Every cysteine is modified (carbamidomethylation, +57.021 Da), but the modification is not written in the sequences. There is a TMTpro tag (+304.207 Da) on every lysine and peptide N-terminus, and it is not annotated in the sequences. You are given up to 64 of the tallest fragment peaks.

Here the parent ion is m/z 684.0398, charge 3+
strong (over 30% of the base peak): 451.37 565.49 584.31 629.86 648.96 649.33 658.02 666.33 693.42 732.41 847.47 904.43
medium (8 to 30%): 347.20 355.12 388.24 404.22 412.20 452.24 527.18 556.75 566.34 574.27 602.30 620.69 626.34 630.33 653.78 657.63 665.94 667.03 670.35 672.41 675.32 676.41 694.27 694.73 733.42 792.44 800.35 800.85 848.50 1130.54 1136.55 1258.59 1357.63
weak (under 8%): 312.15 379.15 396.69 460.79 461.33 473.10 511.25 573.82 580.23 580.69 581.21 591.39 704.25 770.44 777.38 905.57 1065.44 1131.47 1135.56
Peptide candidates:
- VGGDVDGPEQVQNK (99%)
Chemical formula: C75[13C]14H146N20[15N]4O30; Mass error: -0.6 ppm; Matched intensity: 58%; Bond coverage: 10 of 13; From protein: UPF0182 protein KY5_5326 (KY5_5326, A0A291QFT9); Residues: 789-802; Neutral mass: 2049.098 Da
Labelled peaks:
ion	m/z
y3^2	347.20
y4^2	396.69
b1	404.22
y1	451.37
y1 iso1	452.24
y5^2	460.79
b2	461.33
b9-H2O^2	556.75
y2	565.49
y2 iso1	566.34
y7^2	574.27
y8^2	602.30
b10^2	629.86
b11-H2O^2	670.35
y3-H2O	675.32
y3-NH3	676.41
y3	693.42
y3 iso1	694.27
b5	732.41
b5 iso1	733.42
y4	792.44
b13^2	800.35
b6	847.47
b6 iso1	848.50
b7	904.43
b7 iso1	905.57
b9	1130.54
b9 iso1	1131.47
b10	1258.59
b11	1357.63

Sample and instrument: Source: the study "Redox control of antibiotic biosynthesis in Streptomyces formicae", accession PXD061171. This sample is of Streptomyces formicae origin. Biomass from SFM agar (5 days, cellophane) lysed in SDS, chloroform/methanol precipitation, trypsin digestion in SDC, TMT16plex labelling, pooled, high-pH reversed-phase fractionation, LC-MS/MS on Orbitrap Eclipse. Sample details: material: whole-cell biomass; medium: SFM agar; time: 5 days growth. The protein sample was treated with trypsin for digestion. Mass spectrometer Orbitrap Eclipse, fragmentation CID. Low-resolution MS/MS; allow 0.5 m/z on fragment masses.